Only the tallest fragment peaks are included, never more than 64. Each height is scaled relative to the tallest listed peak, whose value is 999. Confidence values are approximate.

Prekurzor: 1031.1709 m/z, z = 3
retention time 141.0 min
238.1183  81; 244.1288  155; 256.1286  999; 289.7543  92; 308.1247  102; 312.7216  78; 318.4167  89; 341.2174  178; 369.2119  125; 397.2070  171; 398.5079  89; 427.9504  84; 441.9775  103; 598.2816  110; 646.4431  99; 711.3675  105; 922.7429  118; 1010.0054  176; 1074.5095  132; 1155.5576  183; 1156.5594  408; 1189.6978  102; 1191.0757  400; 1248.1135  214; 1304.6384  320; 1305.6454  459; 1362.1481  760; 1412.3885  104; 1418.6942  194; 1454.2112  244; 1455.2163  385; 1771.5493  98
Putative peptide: SPAIDNLAYEYEREGLYEQAYQLLSR (fairly confident)
Chemical formula: C138H207N35O46 | Theoretical neutral mass: 3090.4934 Da | Error: -0.8 ppm | Bonds covered: 8 of 25 | From protein: Tumor necrosis factor receptor type 1-associated DEATH domain protein (TRADD, A0A2R2YUP0) | Order not shown by the fragments: S1-P2, Y9-E10, Y11-R26
Ion assignments:
238.1183  81 = b3-H2O; 244.1288  155 = ?; 256.1286  999 = b3; 289.7543  92 = ?; 308.1247  102 = ?; 312.7216  78 = ?; 318.4167  89 = ?; 341.2174  178 = a4; 369.2119  125 = b4; 397.2070  171 = PAID internal; 398.5079  89 = ?; 427.9504  84 = ?; 441.9775  103 = ?; 598.2816  110 = b6; 646.4431  99 = ?; 711.3675  105 = b7; 922.7429  118 = ?; 1010.0054  176 = ?; 1074.5095  132 = b10; 1155.5576  183 = y18^2; 1156.5594  408 = ?; 1189.6978  102 = ?; 1191.0757  400 = y19^2; 1248.1135  214 = ?; 1304.6384  320 = y21^2; 1305.6454  459 = ?; 1362.1481  760 = y22^2; 1412.3885  104 = ?; 1418.6942  194 = y23^2; 1454.2112  244 = y24^2; 1455.2163  385 = ?; 1771.5493  98 = ?

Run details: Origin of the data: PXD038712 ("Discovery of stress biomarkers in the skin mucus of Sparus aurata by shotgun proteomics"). The sample material stems from Sparus aurata. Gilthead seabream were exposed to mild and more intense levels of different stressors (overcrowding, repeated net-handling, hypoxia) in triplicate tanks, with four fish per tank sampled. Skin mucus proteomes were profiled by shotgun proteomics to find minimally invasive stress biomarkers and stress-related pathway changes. The digestion used trypsin. MS/MS acquired on Q Exactive.